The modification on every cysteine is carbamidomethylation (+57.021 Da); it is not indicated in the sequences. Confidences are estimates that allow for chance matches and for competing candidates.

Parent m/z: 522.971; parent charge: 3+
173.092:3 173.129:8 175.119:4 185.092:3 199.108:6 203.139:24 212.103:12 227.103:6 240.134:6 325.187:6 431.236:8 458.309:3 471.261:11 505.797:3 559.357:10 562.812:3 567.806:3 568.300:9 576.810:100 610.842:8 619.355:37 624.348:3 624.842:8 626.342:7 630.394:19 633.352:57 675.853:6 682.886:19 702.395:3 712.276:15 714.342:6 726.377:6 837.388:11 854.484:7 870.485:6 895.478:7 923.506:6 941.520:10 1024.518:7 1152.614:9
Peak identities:
int. SP 185.092
y2 203.139
int. PN 212.103
b2-H2O 240.134
int. PNI 325.187
b8(2+) 471.261
b10-H2O(2+) 567.806
b10-NH3(2+) 568.300
b10(2+) 576.810
b11-H2O(2+) 624.348
b11-NH3(2+) 624.842
b11(2+) 633.352
b12(2+) 682.886
b7 854.484
b8-H2O 923.506
b8 941.520
b10 1152.614
Peptide call: KELQRQASPNIVIA (prob. 0.90)
Mods: none; Elemental formula: C68H119N21O21; Theoretical neutral mass: 1565.8889 Da; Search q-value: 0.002; Measured neutral mass: 1565.891 Da; Residues whose order the peaks leave open: K1-A7, P9-N10, I13-A14

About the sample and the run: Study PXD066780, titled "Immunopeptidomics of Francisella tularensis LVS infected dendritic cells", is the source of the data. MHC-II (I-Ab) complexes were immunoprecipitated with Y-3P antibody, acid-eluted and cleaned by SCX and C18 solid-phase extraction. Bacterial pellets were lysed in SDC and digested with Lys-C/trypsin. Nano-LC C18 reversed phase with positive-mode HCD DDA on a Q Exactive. Protease treatment was omitted before the peptides were measured. These spectra were measured on Q Exactive.